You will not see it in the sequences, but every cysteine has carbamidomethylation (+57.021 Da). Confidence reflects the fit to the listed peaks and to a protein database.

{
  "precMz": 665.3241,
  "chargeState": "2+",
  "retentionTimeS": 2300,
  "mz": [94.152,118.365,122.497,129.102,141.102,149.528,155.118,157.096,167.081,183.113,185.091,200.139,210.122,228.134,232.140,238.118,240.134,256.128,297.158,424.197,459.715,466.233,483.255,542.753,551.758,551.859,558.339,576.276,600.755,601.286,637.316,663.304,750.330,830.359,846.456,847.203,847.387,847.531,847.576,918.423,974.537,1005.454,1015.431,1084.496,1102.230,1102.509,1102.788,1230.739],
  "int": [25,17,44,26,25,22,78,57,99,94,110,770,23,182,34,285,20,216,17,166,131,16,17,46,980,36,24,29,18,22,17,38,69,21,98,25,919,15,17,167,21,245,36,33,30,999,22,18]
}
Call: NIPSAPSSTNEGR, confident
Elemental formula: C53H88N18O22
Monoisotopic mass: 1328.6321 Da
Precursor mass error: +1.2 ppm
Explained intensity: 88%
Measured neutral mass: 1328.634 Da
Stretches of unproven order: N1-I2, T9-E11, G12-R13
Fragment matches:
y11 1102.509
y11^2 551.758
y8 847.387
a2 200.139
internal-PSA-H2O 238.118
y10 1005.454
internal-PSA 256.128
b2 228.134
y9 918.423
y8^2 424.197
y9^2 459.715
internal-PS 185.091
internal-PS-H2O 167.081
y7 750.330
internal-PS-CO 157.096
y11-H2O^2 542.753
y6 663.304
y2 232.140
y11-H2O 1084.496
y5 576.276
b2-H2O 210.122
y8-NH3 830.359
b5 483.255
b5-NH3 466.233

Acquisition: Experimental condition: strain: C57BL/6J; material: feces; treatment: 20% casein protein diet. Digest: trypsin. How were the spectra acquired? On Q Exactive HF, using HCD.